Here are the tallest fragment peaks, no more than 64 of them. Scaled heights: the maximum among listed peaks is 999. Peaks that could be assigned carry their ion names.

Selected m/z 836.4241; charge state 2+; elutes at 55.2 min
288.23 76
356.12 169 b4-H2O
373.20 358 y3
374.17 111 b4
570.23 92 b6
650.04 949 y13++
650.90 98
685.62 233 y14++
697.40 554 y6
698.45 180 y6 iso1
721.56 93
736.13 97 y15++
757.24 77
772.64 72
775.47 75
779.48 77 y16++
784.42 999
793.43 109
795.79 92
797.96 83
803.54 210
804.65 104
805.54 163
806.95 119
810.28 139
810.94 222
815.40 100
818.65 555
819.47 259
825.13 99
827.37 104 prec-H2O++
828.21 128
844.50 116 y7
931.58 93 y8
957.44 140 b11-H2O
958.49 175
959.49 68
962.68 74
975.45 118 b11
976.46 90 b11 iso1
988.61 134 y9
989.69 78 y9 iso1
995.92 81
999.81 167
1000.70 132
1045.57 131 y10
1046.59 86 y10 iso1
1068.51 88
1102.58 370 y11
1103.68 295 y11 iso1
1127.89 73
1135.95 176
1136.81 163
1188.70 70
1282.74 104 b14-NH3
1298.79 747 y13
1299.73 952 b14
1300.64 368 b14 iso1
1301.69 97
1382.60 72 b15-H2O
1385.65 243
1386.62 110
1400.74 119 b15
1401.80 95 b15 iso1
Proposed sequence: [+57.0215]-GSTAPVGGGSFPNITPR
Match probability: 80%
Runners-up: something else [20%]
Observed mass: 1670.834 Da

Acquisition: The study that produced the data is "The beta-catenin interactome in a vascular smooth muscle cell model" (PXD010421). Sample organism: Rattus norvegicus. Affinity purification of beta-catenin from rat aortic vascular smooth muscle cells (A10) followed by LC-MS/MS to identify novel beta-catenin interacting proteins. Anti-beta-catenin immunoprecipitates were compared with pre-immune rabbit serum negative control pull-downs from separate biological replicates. Sample conditions: strain: A10 (ATCC CRL-1476); material: aortic vascular smooth muscle cells; medium: high glucose DMEM with 10% fetal bovine serum; treatment: anti-beta-catenin antibody pull-down; extract: immunoprecipitate eluate. The proteins were cleaved with trypsin. Instrument used: LTQ Orbitrap Elite. Fragmentation used: CID. Fragment masses are of low resolution, good to about 0.5 m/z.